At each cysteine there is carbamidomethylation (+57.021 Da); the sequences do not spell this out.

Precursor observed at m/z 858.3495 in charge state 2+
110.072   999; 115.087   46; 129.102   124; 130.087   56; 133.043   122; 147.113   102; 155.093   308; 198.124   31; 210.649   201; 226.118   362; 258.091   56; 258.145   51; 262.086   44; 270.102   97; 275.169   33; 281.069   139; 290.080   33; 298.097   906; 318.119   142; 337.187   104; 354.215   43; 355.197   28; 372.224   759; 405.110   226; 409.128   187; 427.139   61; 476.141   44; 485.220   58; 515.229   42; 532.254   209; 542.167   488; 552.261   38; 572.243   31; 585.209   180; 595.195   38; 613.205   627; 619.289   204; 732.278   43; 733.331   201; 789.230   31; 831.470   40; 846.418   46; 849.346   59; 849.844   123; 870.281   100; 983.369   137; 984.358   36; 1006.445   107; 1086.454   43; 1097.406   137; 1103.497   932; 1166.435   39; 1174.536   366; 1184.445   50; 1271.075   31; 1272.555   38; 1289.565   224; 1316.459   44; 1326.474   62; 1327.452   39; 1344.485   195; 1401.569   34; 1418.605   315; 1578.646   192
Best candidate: HCEDAPCLNSCPQK, probability 99%
PTMs: only the fixed ones
Molecular formula: C67H106N22O25S3
Intensity explained: 88%
Cleavages seen: 13 of 13
Protein match: Oxidoreductase, Fe-S subunit (hydN2, Q180F9)
Residues: 67-80
Stretches of unproven order: none
Peaks accounted for:
y1 147.11
y2 275.17
y3 372.22
y4 532.25
y5 619.29
y6 733.33
y7 846.42
y8 1006.45
y9 1103.50
y10 1174.54
y11 1289.57
y12 1418.61
y13 1578.65
b2 298.10
b3 427.14
b4 542.17
b5 613.21
b7 870.28
b8 983.37
b9 1097.41
b10 1184.45
b11 1344.49
y1-18 129.10
y1-17 130.09
y2-17 258.15
y3-18 354.22
y3-17 355.20
y4-17 515.23
y12-17 1401.57
b3-18 409.13
b5-18 595.20
b10-18 1166.44
b11-18 1326.47
b11-17 1327.45
a2 270.10
a5 585.21
precursor-18^2 849.35
precursor-17^2 849.84
int PQ-28 198.12
int PQ 226.12
int PC 258.09
int CE-28 262.09
int CE 290.08
int CED 405.11
int CEDA 476.14
int PCLN 485.22
int PCLNSC 732.28
immonium H 110.07
immonium C(cam) 133.04

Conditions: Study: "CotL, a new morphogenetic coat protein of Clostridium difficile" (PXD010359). Species sampled: Clostridioides difficile 630. Sample conditions: strain: 630; material: spores; extract: total spore proteins, urea 8 M. The sample was digested using trypsin. Precursors were fragmented using HCD; instrument: Q Exactive HF.